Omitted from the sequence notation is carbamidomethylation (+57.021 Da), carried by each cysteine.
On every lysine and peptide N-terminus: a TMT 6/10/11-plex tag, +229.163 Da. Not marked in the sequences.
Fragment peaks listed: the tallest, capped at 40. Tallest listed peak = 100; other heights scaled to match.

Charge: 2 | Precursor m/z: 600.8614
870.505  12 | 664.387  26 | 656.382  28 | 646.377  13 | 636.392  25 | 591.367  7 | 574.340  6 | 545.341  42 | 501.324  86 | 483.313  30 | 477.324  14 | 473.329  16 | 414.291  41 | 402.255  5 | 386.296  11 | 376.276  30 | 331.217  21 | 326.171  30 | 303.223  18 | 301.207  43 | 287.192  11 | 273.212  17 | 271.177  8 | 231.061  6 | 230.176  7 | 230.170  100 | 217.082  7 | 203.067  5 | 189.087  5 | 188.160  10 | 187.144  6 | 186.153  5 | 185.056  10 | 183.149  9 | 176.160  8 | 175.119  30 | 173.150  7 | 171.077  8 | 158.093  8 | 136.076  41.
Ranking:
#1 TPLDVGTIR (prob. 90%)
PTMs: only the fixed ones
Chemical formula: C50[13C]4H94N13[15N]O16
Precursor error: +0.5 ppm
Intensity explained: 36%
Bond coverage: 3 of 8
Source protein: TIM2 protein (timeout, Q9NAX2)
Position in protein: 1009-1017
Order not shown by the fragments: P2-D4, V5-I8
What each peak is:
* 158.093 = y1-NH3
* 175.119 = y1
* 230.170 = tag ion
* 271.177 = y2-NH3
* 303.223 = a1
* 326.171 = internal-PLD
* 331.217 = b1
* 545.341 = y5
* 656.382 = b4
* 870.505 = y8

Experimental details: The analysed material came from Drosophila melanogaster. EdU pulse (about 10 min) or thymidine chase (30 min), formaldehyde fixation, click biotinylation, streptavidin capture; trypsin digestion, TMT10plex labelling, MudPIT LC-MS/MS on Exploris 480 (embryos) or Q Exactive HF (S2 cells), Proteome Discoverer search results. Conditions of this sample: material: whole embryos; time: 3-5 h after egg laying (post-MZT); extract: iPOND streptavidin pull-down of EdU-labelled nascent chromatin; multiplexed conditions: EdU pulse and thymidine chase replicates. Proteolytic enzyme: trypsin. The experiment used HCD for fragmentation.